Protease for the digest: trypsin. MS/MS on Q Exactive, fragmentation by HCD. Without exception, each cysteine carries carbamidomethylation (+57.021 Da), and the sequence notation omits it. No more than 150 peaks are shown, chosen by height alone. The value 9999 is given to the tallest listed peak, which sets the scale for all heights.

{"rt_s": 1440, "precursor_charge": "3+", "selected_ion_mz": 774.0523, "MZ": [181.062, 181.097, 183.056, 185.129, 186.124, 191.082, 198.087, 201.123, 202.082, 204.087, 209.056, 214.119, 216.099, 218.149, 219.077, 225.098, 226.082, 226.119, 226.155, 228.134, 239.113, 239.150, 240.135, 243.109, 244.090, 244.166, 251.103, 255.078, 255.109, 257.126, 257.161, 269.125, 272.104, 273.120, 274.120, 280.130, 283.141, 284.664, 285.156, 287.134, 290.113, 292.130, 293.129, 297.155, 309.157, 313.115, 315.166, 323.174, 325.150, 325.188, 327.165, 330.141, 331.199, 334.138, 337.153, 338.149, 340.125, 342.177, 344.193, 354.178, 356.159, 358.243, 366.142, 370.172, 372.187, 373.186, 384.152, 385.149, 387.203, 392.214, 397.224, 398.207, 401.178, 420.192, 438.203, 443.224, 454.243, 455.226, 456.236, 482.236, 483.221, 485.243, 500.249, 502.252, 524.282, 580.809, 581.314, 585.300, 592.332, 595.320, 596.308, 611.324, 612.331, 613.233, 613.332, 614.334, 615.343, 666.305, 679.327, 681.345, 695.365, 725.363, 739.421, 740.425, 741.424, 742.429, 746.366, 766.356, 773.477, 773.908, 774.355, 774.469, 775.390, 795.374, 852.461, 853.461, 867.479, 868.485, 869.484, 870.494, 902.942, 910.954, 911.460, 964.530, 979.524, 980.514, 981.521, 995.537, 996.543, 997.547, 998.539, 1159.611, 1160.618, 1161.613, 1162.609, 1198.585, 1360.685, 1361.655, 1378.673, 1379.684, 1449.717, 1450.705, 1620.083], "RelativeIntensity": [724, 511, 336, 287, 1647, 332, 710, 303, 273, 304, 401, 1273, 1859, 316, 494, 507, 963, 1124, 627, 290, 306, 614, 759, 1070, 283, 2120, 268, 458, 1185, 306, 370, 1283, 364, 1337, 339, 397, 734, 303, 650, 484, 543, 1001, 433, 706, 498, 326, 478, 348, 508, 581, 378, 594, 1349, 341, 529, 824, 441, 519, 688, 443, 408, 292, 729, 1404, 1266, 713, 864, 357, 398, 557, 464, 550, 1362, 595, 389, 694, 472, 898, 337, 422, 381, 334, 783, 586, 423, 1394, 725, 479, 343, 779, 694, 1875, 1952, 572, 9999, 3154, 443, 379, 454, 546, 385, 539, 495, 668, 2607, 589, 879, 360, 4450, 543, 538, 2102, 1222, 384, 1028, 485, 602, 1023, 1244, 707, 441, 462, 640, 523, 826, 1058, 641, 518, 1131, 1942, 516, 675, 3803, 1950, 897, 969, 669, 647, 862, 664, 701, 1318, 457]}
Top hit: ASQNVGTNVAW(diox)YQQKPGQSPK
Probability correct: 90%
Next best: none
Modified residues: dioxidation on W11 | Explained intensity: 57% | Cleavages seen: 13 of 20 | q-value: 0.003
Peak assignments:
| m/z | ion |
|---|---|
| 186.124 | int(NV-CO) |
| 198.087 | int(SQ-H2O) |
| 214.119 | int(NV) |
| 216.099 | int(SQ) |
| 226.155 | y2-H2O+ |
| 243.109 | int(QN) |
| 244.166 | y2+ |
| 255.109 | int(GTN-H2O) |
| 257.126 | int(QQ) |
| 257.161 | int(QK) |
| 269.125 | b3-H2O+ |
| 273.120 | int(GTN) |
| 283.141 | int(PGQ) |
| 285.156 | int(NVA) |
| 287.134 | b3+ |
| 290.113 | int(AW(diox)) |
| 292.130 | int(YQ) |
| 297.155 | int(TNV-H2O) |
| 315.166 | int(TNV) |
| 330.141 | int(SQN) |
| 331.199 | y3+ |
| 342.177 | int(QNV) |
| 370.172 | int(PGQS) |
| 372.187 | int(NVGT) |
| 373.186 | a4+ |
| 384.152 | b4-NH3+ |
| 401.178 | b4+ |
| 420.192 | int(YQQ) |
| 482.236 | b5-H2O+ |
| 483.221 | b5-NH3+ |
| 500.249 | b5+ |
| 580.809 | y10++ |
| 581.314 | y10++ iso1 |
| 595.320 | y6-H2O+ |
| 596.308 | y6-NH3+ |
| 613.332 | y6+ |
| 614.334 | y6+ iso1 |
| 615.343 | y6+ iso2 |
| 725.363 | y12++ |
| 741.424 | y7+ |
| 742.429 | y7+ iso1 |
| 852.461 | y8-NH3+ |
| 853.461 | y8-NH3+ iso1 |
| 869.484 | y8+ |
| 870.494 | y8+ iso1 |
| 902.942 | b16++ |
| 910.954 | y16++ |
| 911.460 | y16++ iso1 |
| 979.524 | y9-H2O+ |
| 980.514 | y9-NH3+ |
| 981.521 | y9-NH3+ iso1 |
| 997.547 | y9+ |
| 1160.618 | y10+ |
| 1161.613 | y10+ iso1 |
| 1162.609 | y10+ iso2 |
| 1360.685 | y11-H2O+ |
| 1361.655 | y11-NH3+ |
| 1378.673 | y11+ |
| 1379.684 | y11+ iso1 |
| 1449.717 | y12+ |